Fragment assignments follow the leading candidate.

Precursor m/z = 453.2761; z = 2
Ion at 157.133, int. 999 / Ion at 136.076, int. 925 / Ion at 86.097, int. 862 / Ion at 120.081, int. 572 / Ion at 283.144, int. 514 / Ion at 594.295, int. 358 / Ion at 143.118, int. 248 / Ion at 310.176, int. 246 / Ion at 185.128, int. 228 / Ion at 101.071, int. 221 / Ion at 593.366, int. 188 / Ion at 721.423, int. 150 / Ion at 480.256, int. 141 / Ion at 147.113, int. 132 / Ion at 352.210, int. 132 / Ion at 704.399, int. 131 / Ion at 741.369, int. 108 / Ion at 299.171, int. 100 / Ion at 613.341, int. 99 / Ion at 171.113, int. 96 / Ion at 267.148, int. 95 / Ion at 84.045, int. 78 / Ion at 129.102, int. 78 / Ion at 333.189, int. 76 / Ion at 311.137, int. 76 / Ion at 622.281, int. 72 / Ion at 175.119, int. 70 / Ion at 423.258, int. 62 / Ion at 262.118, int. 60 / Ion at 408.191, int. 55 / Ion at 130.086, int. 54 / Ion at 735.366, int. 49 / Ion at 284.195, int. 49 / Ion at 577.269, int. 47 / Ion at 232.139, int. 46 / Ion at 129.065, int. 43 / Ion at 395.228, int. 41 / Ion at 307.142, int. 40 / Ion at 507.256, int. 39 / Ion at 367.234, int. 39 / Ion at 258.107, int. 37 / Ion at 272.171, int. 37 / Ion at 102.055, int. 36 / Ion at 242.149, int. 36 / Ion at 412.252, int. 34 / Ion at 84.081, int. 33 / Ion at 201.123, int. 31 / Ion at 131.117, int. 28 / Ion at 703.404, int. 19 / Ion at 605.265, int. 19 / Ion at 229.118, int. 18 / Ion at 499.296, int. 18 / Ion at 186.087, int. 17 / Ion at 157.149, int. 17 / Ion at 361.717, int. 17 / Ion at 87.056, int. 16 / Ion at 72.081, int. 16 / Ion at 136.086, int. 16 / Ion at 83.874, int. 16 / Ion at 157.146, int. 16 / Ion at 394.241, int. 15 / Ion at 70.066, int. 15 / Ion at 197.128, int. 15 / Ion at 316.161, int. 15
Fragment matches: 84.045 [imm(Q-NH3)] | 84.081 [imm(K-NH3)] | 86.097 [imm(L/I)] | 101.071 [imm(Q)] | 129.102 [y1-H2O] | 130.086 [y1-NH3] | 136.076 [imm(Y)] | 143.118 [GL-CO internal] | 147.113 [y1] | 157.133 [a2] | 171.113 [GL internal] | 185.128 [b2] | 186.087 [QG internal] | 242.149 [LQ internal] | 284.195 [GLI internal] | 299.171 [LQG internal] | 310.176 [y2] | 412.252 [LQGL internal] | 423.258 [y3] | 593.366 [y5] | 704.399 [y6-NH3] | 721.423 [y6]
Plausible peptides:
1. ALQGLIYK, 99%
Chemical formula: C43H72N10O11
Error: -0.6 ppm
Share of listed intensity explained: 61%
Cleavages seen: 5 of 7
From protein: Enolase-phosphatase E1 (PSYICH_LOCUS10819, A0A9P0GIT0)
Position in protein: 93-100
Order taken from the database: A1-L2, G4-L5

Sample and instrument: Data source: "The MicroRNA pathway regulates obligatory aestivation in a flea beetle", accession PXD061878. The sample originates from Psylliodes chrysocephalus. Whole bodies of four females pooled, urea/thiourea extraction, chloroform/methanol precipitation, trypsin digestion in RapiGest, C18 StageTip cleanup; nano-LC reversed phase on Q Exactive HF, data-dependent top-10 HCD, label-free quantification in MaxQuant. Sample details: material: whole body, adult females (pool of 4). Peptides were generated by digestion with trypsin. For these spectra the fragmentation method was HCD.